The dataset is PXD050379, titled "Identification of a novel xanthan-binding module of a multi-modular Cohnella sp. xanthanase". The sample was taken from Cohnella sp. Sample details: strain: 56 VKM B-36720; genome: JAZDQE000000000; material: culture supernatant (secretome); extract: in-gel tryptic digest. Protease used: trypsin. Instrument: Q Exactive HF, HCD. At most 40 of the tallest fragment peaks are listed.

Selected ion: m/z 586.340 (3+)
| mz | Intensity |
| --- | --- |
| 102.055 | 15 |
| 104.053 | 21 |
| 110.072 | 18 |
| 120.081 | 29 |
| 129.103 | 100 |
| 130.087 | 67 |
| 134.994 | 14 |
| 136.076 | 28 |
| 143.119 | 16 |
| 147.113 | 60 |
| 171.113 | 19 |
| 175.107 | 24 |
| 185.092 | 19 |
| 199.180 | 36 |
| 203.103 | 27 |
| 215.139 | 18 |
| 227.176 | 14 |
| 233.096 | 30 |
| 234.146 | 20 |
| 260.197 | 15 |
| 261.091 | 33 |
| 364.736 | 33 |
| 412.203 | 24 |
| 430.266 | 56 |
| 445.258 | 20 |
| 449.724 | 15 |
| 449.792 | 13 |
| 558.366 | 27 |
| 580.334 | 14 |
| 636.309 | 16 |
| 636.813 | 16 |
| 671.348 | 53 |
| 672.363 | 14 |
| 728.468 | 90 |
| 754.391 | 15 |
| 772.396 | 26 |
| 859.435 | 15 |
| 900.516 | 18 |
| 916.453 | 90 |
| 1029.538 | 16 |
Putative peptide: [+27.9949]-IRFPETSGIGIKPVSK
Confidence: good, 85%
Close rivals: another sequence or form (speculative, 15%)
Elemental formula: C80H133N21O23 | Calculated monoisotopic mass: 1755.9883 Da | Explained intensity: 68% | Bond coverage: 10 of 15 | Precursor neutral mass: 1755.998 Da
Matched peaks:
102.055,imm(E)
120.081,imm(F)
129.103,y1-18
130.087,y1-17
143.119,int GI-28
147.113,y1
171.113,int GI
234.146,y2
364.736,y7(2+)
430.266,y4
445.258,b3
449.724,b8-18(2+)
449.792,y9(2+)
558.366,y5
580.334,parent-18(3+)
671.348,b5
728.468,y7
754.391,b6-18
772.396,b6
859.435,b7
916.453,b8
1029.538,b9